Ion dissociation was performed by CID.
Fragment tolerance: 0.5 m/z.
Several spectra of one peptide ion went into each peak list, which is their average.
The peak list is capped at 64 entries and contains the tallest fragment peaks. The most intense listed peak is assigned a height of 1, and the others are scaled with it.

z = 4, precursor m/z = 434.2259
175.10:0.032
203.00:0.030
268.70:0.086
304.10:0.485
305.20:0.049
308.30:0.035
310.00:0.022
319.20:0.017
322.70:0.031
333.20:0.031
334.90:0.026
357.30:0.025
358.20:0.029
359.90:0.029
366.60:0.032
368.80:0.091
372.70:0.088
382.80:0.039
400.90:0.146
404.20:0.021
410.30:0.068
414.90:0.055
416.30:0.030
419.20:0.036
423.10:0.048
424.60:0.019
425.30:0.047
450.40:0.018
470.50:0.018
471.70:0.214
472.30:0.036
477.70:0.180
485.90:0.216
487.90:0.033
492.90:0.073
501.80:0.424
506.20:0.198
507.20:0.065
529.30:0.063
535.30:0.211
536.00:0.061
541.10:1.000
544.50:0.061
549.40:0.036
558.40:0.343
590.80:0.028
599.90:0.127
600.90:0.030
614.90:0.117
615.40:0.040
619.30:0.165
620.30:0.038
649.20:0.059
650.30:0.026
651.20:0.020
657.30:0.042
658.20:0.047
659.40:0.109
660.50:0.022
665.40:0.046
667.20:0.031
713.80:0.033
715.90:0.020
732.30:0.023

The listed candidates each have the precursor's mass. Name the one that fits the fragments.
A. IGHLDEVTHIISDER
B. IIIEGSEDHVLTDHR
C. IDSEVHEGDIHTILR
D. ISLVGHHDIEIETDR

A. b and y ion matches: 30 for A, 2 for B, 5 for C and 5 for D.

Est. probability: 99%
Fragment annotation:
mz,ion
175.10,y(1)
268.70,b(5)(2+)
304.10,y(2)
372.70,b(10)(3+)
419.20,y(3)
485.90,y(8)(2+)
501.80,b(9)(2+)
506.20,y(4)
507.20,y(4) 13C
535.30,y(9)(2+)
541.10,y(14)(3+)
558.40,b(10)(2+)
599.90,y(10)(2+)
614.90,b(11)(2+)
619.30,y(5)
620.30,y(5) 13C
665.40,b(6)
732.30,y(6)